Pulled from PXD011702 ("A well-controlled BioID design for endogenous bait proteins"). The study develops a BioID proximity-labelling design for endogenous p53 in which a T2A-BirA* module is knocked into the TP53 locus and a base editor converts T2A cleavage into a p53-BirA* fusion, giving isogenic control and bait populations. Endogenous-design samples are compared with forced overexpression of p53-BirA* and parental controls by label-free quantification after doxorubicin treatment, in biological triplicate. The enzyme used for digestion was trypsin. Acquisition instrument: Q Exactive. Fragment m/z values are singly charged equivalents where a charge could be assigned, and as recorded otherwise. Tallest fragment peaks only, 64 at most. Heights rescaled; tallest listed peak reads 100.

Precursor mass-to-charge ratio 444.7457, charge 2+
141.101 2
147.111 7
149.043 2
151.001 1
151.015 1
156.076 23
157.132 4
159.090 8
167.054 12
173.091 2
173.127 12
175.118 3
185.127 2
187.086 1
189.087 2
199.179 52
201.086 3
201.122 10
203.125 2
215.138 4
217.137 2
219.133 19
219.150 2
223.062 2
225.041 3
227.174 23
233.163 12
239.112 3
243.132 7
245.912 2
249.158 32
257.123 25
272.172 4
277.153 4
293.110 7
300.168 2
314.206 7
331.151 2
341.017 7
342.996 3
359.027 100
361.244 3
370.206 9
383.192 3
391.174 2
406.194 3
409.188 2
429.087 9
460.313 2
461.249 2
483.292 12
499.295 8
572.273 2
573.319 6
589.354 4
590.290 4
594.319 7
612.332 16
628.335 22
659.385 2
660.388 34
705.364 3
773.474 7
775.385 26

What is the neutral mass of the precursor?
Taking the proton mass 1.00728 off the m/z and then multiplying by 2 gives 887.477 Da.

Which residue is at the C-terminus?
It is histidine (H).

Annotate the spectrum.
y1 156.076 | y2-H2O 239.112 | a2 249.158 | y2 257.123 | b2 277.153 | y3 370.206 | b3 406.194 | y4 483.292 | y5-H2O 594.319 | y5 612.332

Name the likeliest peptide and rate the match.
LYELLTH 0.99

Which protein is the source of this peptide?
Replication factor C subunit 3 (RFC3, P40938), residues 278 to 284; number of other genes with the same peptide: 1.